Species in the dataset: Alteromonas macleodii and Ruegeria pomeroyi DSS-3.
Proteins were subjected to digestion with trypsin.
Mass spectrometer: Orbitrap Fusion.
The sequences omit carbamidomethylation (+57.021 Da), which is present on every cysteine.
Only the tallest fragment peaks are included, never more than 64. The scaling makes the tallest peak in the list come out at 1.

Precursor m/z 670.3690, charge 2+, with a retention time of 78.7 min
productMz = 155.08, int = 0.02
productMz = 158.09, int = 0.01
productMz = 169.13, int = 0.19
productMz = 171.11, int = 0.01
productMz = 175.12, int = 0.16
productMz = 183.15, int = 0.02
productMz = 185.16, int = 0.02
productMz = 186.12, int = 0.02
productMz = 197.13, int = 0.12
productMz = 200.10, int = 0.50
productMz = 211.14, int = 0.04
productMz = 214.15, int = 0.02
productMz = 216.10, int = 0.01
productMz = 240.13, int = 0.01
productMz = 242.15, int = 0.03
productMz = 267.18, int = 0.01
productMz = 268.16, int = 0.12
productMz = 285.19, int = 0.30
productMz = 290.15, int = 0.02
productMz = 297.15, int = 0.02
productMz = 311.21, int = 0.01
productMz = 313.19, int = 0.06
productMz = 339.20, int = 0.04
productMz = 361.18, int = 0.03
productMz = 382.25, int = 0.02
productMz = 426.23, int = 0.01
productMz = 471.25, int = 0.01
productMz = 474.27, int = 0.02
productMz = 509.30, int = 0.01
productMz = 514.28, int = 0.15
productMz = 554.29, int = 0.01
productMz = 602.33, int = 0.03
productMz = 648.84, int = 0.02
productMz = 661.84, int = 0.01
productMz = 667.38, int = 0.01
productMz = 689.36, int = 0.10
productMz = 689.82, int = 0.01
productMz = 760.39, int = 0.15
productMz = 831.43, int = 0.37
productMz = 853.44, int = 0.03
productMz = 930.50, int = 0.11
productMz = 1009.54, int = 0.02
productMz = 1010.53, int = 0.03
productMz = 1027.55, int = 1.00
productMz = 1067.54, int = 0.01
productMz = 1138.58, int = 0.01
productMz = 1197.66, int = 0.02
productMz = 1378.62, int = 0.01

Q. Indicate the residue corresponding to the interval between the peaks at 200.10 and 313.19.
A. Gap: 113.09 | Match: leucine or isoleucine (L/I) | Residue mass: 113.08

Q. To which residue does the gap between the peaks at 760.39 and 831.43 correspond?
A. The peaks are 71.04 apart, matching alanine (A) with residue mass 71.04.

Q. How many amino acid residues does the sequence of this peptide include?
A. Residue count: 14.

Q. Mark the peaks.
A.
y(1) +R	175.12
y(2) +D	290.15
y(3) +A	361.18
y(4) +L	474.27
y(5) +Q	602.33
y(6) +S	689.36
y(7) +A	760.39
y(8) +A	831.43
y(9) +V	930.50
y(10) +P	1027.55
y(10)^2	514.28
y(12) +GL	1197.66
b(3) +AAG	200.10
b(4) +L	313.19
b(6) +PV	509.30
y(1)-NH3	158.09
y(10)-H2O	1009.54
y(10)-NH3	1010.53
a(4)	285.19
int(PV-CO)	169.13
int(GL)	171.11
int(LP-CO)	183.15
int(PV)	197.13
int(LP)	211.14
int(QL-CO)	214.15
int(SQ)	216.10
int(QL)	242.15
int(GLP)	268.16
int(AGLP)	339.20
int(PVAAS)	426.23
int(PVAASQ)	554.29

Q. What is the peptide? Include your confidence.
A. AAGLPVAASQLADR
Conf.: 99%

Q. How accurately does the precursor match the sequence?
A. Calculation gives m/z 670.3701, hence an error of -1.6 ppm.

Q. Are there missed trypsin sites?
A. No, none.

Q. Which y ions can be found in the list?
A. y1, y2, y3, y4, y5, y6, y7, y8, y9, y10 and y12.